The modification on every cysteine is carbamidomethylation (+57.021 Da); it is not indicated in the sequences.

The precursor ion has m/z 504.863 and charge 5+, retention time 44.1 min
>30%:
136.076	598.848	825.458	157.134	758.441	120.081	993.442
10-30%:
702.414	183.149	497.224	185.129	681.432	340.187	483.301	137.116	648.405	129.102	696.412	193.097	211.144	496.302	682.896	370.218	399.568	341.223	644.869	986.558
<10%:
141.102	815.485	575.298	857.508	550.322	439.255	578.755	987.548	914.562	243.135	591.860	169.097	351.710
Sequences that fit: {"SNCKPSTFAYPAPLEVPKEKEK": "90%"}
Modified residues: only the fixed ones
Elemental formula: C113H178N28O35S
Calculated mass: 2519.2730 Da
Explained intensity: 60%
Backbone bonds with an ion: 7 of 21
Protein's organism: Homo sapiens
Neutral mass: 2519.279 Da
Peak identities:
120.081,immonium F
129.102,y1-H2O
136.076,immonium Y
141.102,PA-CO internal
169.097,PA internal
183.149,PL-CO internal
211.144,PL internal
243.135,LE internal
340.187,PLE internal
399.568,y10 3+
439.255,PLEV internal
497.224,b9 2+
550.322,y9 2+
578.755,b10 2+
598.848,y10 2+
682.896,y12 2+
758.441,y6
857.508,y7
986.558,y8
993.442,b9

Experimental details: Origin (species): Homo sapiens. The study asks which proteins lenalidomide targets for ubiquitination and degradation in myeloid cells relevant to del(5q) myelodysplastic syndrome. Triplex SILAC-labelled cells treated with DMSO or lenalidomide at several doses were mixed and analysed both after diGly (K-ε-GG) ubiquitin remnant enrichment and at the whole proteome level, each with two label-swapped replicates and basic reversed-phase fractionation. Sample details: extract: whole proteome; method: triplex SILAC (light/medium/heavy), basic reversed-phase fractionation, Q Exactive; silac mix: light DMSO, medium lenalidomide 1 uM, heavy lenalidomide 10 uM; fraction: 06. Proteolysis: trypsin. The spectra were recorded with HCD fragmentation.